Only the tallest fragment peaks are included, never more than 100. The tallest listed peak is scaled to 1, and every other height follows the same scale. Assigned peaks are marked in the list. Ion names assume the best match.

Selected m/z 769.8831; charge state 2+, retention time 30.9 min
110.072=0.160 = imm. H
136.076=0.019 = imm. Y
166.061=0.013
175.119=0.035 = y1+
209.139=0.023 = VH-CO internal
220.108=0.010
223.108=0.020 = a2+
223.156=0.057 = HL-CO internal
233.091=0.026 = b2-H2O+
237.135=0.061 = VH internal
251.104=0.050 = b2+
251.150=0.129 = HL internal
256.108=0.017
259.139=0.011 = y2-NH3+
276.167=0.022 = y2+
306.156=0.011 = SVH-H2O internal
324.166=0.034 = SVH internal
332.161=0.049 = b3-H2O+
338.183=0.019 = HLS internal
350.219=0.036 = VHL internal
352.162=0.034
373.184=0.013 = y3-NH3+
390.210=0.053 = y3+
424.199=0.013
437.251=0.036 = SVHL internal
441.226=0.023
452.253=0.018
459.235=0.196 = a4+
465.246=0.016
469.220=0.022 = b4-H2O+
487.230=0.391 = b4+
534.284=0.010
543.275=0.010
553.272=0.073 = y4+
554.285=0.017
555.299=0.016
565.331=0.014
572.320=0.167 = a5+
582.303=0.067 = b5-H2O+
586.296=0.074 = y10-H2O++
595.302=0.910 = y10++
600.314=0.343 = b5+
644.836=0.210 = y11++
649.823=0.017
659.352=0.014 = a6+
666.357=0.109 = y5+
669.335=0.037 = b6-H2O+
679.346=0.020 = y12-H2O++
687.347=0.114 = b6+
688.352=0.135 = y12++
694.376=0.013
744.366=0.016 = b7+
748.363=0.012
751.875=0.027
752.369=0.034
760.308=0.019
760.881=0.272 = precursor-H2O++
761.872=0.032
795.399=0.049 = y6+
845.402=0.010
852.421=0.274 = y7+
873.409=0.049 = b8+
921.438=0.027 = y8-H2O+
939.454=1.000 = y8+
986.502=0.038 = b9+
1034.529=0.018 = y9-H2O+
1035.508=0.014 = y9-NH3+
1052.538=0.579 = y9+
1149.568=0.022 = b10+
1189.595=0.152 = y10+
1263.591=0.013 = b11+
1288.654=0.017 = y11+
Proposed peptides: {"YSVHLSGELYNTR": "99%"}
Elemental formula: C68H103N19O22; Measured neutral mass: 1537.752 Da; Order not fixed by the main ion series: none

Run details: Conditions of this sample: run type: standard. The experiment used HCD for fragmentation. No biological sample was used; the peptides were synthesised.